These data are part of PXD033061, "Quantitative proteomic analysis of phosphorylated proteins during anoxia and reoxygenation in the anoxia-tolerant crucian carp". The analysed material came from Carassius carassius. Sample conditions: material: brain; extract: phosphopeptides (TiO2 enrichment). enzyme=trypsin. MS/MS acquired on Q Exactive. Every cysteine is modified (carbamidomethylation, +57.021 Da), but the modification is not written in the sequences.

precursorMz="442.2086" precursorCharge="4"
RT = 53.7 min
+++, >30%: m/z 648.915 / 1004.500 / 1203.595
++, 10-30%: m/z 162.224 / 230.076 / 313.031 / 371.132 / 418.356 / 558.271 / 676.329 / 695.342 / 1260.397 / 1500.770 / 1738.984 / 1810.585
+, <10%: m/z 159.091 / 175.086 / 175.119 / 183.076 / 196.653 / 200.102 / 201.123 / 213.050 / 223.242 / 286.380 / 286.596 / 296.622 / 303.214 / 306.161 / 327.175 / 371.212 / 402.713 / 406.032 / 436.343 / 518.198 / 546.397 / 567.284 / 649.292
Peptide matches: {"DNFWAQAEKDEEKR": "very strong"}
PTMs: none
Molecular formula: C76H112N22O27
Monoisotopic mass: 1764.8067 Da
Share of listed intensity explained: 54%
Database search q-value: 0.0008
Order taken from the database: D1-N2, A5-Q6, A7-E8, D10-E12
Identified fragments: 159.091 Imm-W, 175.119 y1, 200.102 internal-AQ, 213.050 b2-NH3, 230.076 b2, 303.214 y2, 402.713 y6++, 558.271 y9-NH3++, 676.329 y5, 695.342 y11++, 1004.500 y8, 1203.595 y10